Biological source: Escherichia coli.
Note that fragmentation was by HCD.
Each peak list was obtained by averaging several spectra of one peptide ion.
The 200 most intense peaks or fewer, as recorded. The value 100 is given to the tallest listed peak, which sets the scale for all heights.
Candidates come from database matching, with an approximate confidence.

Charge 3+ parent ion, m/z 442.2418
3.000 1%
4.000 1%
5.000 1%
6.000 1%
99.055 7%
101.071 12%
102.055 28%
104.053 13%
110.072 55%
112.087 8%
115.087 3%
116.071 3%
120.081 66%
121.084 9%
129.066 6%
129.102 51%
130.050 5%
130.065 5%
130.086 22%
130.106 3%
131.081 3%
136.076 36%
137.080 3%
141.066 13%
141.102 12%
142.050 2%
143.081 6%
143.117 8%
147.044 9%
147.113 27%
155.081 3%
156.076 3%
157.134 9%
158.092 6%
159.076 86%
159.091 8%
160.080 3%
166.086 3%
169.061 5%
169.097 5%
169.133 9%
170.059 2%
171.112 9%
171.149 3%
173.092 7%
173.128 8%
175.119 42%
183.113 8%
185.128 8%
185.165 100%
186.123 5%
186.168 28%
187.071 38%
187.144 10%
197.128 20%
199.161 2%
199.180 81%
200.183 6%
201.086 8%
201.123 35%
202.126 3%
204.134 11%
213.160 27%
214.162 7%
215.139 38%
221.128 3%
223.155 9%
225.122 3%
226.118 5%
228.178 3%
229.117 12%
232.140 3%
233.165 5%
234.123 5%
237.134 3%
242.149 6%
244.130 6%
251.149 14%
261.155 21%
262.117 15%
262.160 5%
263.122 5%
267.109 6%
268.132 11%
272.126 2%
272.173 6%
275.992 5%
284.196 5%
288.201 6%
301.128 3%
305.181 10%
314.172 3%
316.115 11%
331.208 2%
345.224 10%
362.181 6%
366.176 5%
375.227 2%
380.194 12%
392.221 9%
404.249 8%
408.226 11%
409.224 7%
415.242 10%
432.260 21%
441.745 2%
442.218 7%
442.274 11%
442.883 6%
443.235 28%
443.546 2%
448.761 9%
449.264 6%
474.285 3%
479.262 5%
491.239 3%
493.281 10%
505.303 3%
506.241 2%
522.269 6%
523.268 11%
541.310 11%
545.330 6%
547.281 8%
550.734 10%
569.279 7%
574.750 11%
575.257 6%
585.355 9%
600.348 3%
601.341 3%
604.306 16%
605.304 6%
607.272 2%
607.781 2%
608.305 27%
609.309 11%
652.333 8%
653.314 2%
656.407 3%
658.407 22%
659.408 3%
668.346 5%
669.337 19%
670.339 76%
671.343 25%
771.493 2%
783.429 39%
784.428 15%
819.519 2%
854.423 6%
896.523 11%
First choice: DAEILLEHVTGK 0.99
PTMs: none | Elemental formula: C58H97N15O20 | Theoretical neutral mass: 1323.7034 Da | Share of listed intensity explained: 33% | Bond coverage: 10 of 11
Peak labels:
ion	m/z
a2+	159.076
y6+	670.339
Imm-H	110.072
y1-H2O+	129.102
y7+	783.429
b2+	187.071
Imm-E	102.055
y1+	147.113
y6+ isotope	671.343
y1-NH3+	130.086
y7+ isotope	784.428
internal LEH	380.194
y5+	541.310
y8+	896.523
b3+	316.115
y2+	204.134
internal LLEH	493.281
y3+	305.181
y7++	392.221
y8++	448.761
y4+	404.249
y6-H2O+	652.333
internal LEH-H2O	362.181
y8++ isotope	449.264
internal EHV	366.176
internal LEHV	479.262
y2-H2O+	186.123
b2-H2O+	169.061
y9++	505.303
internal AEI	314.172
a2+ isotope	160.080
y6-NH3+	653.314